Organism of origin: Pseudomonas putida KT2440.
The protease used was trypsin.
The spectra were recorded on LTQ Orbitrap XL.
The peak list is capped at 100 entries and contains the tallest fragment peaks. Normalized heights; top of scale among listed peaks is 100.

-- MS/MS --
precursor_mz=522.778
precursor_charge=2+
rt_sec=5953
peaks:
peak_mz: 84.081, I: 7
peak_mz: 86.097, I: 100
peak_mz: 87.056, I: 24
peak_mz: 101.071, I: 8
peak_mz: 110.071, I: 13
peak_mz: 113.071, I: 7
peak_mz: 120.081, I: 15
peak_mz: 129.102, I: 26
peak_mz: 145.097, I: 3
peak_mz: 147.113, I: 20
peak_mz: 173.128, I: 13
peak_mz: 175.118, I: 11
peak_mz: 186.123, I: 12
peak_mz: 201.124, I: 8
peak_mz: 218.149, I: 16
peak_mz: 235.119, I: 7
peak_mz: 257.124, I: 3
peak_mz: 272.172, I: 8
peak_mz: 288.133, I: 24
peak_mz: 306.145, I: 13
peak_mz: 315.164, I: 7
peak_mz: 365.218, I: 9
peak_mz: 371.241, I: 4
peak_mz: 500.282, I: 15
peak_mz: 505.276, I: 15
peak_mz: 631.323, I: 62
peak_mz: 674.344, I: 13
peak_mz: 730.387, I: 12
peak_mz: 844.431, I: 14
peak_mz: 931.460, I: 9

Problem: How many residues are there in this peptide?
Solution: It has 9 residues.

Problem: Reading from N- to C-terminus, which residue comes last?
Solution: The residue is arginine (R).

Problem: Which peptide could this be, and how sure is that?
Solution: LSNVMEVPR
Match confidence: 99%

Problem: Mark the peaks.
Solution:
86.097: imm(L/I)
87.056: imm(N)
173.128: a2
175.118: y1
201.124: b2
272.172: y2
315.164: b3
371.241: y3
500.282: y4
631.323: y5
730.387: y6
844.431: y7
931.460: y8

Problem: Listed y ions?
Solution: y1, y2, y3, y4, y5, y6, y7 and y8.

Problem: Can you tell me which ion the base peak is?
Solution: Peak at m/z 86.097, assigned imm(L/I): the immonium ion of leucine or isoleucine.

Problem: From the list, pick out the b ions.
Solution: b2 and b3.